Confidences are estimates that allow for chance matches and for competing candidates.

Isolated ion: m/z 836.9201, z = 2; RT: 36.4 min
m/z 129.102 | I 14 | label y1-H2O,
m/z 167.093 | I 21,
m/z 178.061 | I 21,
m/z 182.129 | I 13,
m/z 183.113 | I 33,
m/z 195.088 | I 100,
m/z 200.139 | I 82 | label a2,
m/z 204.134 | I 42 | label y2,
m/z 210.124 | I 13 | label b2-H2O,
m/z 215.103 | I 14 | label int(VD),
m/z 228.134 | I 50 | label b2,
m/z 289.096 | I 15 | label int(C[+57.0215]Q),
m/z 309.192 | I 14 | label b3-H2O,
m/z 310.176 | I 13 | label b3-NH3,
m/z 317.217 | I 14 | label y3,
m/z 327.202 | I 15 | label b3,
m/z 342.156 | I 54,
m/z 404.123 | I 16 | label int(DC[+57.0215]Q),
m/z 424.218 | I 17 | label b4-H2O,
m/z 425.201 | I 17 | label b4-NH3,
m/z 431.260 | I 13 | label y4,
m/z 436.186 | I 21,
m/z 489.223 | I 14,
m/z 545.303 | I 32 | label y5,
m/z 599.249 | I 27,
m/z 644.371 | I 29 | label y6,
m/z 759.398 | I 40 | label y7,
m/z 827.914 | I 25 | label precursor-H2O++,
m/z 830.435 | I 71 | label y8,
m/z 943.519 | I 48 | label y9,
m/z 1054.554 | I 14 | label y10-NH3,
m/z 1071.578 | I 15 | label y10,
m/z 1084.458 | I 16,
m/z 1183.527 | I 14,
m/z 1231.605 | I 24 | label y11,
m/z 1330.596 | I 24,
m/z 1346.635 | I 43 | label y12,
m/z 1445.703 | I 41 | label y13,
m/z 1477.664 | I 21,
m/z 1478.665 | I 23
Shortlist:
1. QVVDC[+57.0215]QLADVNNIGK (confidence 99%)
Chemical formula: C69H117N21O25S
Precursor mass error: +0.4 ppm
Explained intensity: 65%
Bond coverage: 12 of 14
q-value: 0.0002
From protein: Cytosol aminopeptidase (LAP3, P28838)
Protein's organism: Homo sapiens
Neutral mass: 1671.826 Da
Residues whose order the peaks leave open: Q1-V2, G14-K15
Further peaks fit a co-eluting peptide: GHFFVEDQIYC[+57.0215]EK, charge 2, m/z 836.38; its peaks: 195.088 -> b2; 342.156 -> b3; 436.186 -> y3; 489.223 -> b4; 599.249 -> y4; 1084.458 -> y8; 1183.527 -> y9; 1330.596 -> y10; 1477.664 -> y11

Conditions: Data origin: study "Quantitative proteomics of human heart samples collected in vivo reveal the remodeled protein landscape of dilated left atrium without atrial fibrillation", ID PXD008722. The sample was prepared from Homo sapiens. Enzyme: trypsin. The instrument in this experiment was Q Exactive; ions were fragmented by HCD.